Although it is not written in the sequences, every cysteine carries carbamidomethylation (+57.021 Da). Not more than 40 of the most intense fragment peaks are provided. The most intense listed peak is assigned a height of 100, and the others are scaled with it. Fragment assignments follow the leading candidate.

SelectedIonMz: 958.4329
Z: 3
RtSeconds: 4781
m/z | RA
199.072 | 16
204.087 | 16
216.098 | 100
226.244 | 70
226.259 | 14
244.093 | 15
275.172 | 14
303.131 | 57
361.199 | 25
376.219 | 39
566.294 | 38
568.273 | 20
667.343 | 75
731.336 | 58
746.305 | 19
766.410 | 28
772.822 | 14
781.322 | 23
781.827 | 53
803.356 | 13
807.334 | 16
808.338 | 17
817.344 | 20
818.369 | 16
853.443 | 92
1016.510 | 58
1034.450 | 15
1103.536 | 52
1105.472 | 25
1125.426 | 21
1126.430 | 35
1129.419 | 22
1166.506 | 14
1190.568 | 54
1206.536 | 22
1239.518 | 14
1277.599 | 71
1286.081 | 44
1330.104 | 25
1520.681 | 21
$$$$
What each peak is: 216.10 (b2); 853.44 (y7); 667.34 (y5); 1277.60 (y11); 1016.51 (y8); 731.34 (b7); 303.13 (b3); 1190.57 (y10); 1103.54 (y9); 1286.08 (y23(2+)); 376.22 (y3); 566.29 (y4); 766.41 (y6); 1105.47 (b11); 1206.54 (b12); 1520.68 (y13); 568.27 (b6); 199.07 (b2-17); 818.37 (b8); 1034.45 (b10); 244.09 (int DQ); 275.17 (y2)
Potential peptides:
* SQSPPAYSSEATFDQSSSYSVTW[Trp->Kynurenin]TQK, probable, 90%
PTMs: oxidation to kynurenine on W23
Theoretical neutral mass: 2872.2675 Da
Precursor error: +3.2 ppm
Bonds covered: 19 of 25
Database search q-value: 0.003
Measured neutral mass: 2872.277 Da

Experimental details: The sample material stems from Arabidopsis thaliana. Sample conditions: strain: Col-0; genotype: wild type; material: shoot; treatment: abscisic acid (ABA); dose: 50 µM; time: 90 min; extract: phosphopeptide enrichment (HAMMOC). Protease used: trypsin. Instrument: Q Exactive (fragmentation by HCD).